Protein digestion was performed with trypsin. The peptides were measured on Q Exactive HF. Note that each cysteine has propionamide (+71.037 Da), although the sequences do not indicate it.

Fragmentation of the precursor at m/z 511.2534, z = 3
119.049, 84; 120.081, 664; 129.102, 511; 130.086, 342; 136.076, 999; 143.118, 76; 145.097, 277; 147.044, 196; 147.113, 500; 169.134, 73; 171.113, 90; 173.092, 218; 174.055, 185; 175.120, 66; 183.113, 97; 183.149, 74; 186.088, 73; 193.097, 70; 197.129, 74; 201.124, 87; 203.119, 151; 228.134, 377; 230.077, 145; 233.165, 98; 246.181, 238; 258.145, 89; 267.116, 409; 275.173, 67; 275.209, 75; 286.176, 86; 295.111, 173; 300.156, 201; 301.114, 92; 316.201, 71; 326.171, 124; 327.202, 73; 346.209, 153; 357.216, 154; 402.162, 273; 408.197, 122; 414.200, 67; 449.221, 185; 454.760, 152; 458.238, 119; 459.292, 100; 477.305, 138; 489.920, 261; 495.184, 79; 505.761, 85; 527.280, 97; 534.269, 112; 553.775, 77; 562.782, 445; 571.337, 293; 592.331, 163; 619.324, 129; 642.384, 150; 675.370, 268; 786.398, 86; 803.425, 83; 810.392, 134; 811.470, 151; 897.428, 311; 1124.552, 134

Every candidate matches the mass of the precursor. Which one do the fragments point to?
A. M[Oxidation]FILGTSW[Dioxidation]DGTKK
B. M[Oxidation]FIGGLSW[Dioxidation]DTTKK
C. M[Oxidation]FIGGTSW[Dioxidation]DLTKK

M[Oxidation]FIGGLSW[Dioxidation]DTTKK, labeled B. In terms of matched b and y ions, the counts are 7 for A, 14 for B and 9 for C.

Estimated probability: 90%
Peaks accounted for: 120.081 [immonium F], 129.102 [y1-H2O], 130.086 [y1-NH3], 147.113 [y1], 228.134 [int. IGG], 258.145 [int. GLS], 267.116 [a2], 275.209 [y2], 295.111 [b2], 408.197 [b3], 449.221 [y7(2+)], 458.238 [b5-CH4SO], 459.292 [y4-H2O], 477.305 [y4], 489.920 [parent-CH4SO(3+)], 505.761 [y8(2+)], 534.269 [y9(2+)], 553.775 [y10-H2O(2+)], 562.782 [y10(2+)], 592.331 [y5], 619.324 [y11(2+)], 810.392 [y6], 897.428 [y7], 1124.552 [y10]